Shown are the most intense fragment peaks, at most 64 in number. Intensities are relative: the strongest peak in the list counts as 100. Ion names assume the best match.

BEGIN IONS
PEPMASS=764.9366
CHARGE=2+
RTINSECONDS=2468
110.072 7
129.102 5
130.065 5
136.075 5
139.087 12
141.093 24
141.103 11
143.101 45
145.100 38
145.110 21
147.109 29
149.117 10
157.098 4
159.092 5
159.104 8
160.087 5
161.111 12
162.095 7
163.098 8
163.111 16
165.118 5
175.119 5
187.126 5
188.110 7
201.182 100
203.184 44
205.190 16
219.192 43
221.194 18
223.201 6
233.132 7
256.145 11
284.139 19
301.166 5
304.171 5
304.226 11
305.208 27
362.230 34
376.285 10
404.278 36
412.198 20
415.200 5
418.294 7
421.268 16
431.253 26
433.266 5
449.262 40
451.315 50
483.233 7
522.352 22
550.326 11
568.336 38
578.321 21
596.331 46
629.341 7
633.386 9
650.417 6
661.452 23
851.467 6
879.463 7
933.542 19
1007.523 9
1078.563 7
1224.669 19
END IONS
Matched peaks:
- 451.315: y1+ +K(itraq8)
- 522.352: y2+ +A
- 650.417: y3+ +Q
- 933.542: y5+ +PW
- 362.230: b1+ +(itraq8)-G
- 449.262: b2+ +S
- 596.331: b3+ +F
- 879.463: b5+ +PW
- 1007.523: b6+ +Q
- 1078.563: b7+ +A
- 633.386: y3-NH3+
- 431.253: b2-H2O+
- 578.321: b3-H2O+
- 421.268: a2+
- 568.336: a3+
- 851.467: a5+
- 412.198: internal-PWQ
- 483.233: internal-PWQA
- 159.092: W immonium
- 305.208: intact tag
Assignment: (itraq8)-GSFPWQAK(itraq8)
Conf.: very strong, 99%
Alternative assignments: n/a
Mods: an iTRAQ 8-plex tag on the N-terminus and an iTRAQ 8-plex tag on K8; Calculated monoisotopic mass: 1527.8659 Da; Precursor error: -4.8 ppm; Explained intensity: 37%; Backbone bonds with an ion: 6 of 7; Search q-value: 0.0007; Precursor neutral mass: 1527.859 Da; Residues whose order the peaks leave open: P4-W5

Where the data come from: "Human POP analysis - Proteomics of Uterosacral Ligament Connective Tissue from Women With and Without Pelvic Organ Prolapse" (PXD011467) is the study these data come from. The sample was prepared from Homo sapiens. Enzyme: trypsin. Measurements were performed with Q Exactive as the instrument.